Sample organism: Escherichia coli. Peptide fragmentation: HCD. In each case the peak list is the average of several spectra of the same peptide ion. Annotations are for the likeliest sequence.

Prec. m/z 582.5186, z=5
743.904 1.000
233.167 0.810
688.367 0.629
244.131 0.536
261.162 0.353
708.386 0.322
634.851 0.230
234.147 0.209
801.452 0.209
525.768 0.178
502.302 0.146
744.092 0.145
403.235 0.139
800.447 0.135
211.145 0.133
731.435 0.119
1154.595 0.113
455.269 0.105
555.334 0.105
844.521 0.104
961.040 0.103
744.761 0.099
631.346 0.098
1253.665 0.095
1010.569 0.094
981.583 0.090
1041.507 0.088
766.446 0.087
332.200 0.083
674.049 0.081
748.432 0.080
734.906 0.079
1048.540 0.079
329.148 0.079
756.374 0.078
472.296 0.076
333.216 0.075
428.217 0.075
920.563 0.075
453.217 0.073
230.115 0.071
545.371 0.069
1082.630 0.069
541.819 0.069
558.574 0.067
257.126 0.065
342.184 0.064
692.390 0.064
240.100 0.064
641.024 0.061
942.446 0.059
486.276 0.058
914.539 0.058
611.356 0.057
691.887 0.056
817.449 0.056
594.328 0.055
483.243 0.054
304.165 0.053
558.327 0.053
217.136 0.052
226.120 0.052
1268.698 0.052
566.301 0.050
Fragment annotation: 304.165 y2 +ER; 403.235 y3 +V; 502.302 y4 +V; 631.346 y5 +E; 688.367 y6 +G; 801.452 y7 +I; 914.539 y8 +L; 257.126 b3 +NAA; 240.100 b3-17; 329.148 int(AEQ); 428.217 int(AEQV)
Call: NAAEQVLAALHSHPLGKDAALIGEVVER
Certainty: 0.90
Close rivals: -
Modified residues: none; Chemical formula: C127H210N38O40; Theoretical neutral mass: 2907.5567 Da; Intensity explained: 18%; Backbone bonds with an ion: 8 of 27; Protein match: Carbamoyl dehydratase HypE (hypE, P24193); Residues: 282-309; Taxon: Escherichia coli; Order taken from the database: N1-A3, E4-A20, E27-R28